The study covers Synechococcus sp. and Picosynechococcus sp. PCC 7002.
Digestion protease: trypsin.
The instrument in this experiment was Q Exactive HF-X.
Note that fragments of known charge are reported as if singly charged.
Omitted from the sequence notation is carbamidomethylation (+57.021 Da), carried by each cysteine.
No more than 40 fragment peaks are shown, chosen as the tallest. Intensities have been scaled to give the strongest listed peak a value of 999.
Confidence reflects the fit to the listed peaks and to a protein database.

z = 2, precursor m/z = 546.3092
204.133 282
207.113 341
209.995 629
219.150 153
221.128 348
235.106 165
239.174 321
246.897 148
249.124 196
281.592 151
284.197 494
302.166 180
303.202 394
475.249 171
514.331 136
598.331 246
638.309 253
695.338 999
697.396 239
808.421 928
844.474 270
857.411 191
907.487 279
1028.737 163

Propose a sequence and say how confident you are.
ALVLGYGDVGK
Confidence in the match: secure

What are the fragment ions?
204.133,y2
284.197,b3
303.202,y3
475.249,y5
638.309,y6
695.338,y7
808.421,y8
907.487,y9

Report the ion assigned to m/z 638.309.
The signal at m/z 638.309 corresponds to y6, namely the last 6 residues (YGDVGK), charge 1+.

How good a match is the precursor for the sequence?
Calculation gives m/z 546.3084, hence an error of +1.5 ppm.